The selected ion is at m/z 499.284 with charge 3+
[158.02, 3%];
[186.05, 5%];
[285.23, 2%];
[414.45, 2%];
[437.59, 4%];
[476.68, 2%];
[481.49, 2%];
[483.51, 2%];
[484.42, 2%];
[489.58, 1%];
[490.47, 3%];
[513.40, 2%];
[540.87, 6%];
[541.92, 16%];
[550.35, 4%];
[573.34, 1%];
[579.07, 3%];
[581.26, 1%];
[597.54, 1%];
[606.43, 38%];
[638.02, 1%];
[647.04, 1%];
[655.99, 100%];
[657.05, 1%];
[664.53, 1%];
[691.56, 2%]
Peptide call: (cam)-GAVEGWIAVVKPGR (0.35)
Precursor neutral mass: 1494.830 Da
What each peak is: b2 186.05, y10(2+) 541.92, y11(2+) 606.43, y12(2+) 655.99

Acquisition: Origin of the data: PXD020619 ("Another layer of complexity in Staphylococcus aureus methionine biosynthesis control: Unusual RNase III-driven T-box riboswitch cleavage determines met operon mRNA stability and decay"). The biological source of the sample is Staphylococcus aureus subsp. aureus str. Newman. Experimental condition: strain: Newman; material: cells; medium: chemically defined medium without methionine; treatment: methionine addition after methionine deprivation; dose: 10 mM methionine. The digest was prepared with trypsin. Expect fragment mass errors of up to 0.5 m/z.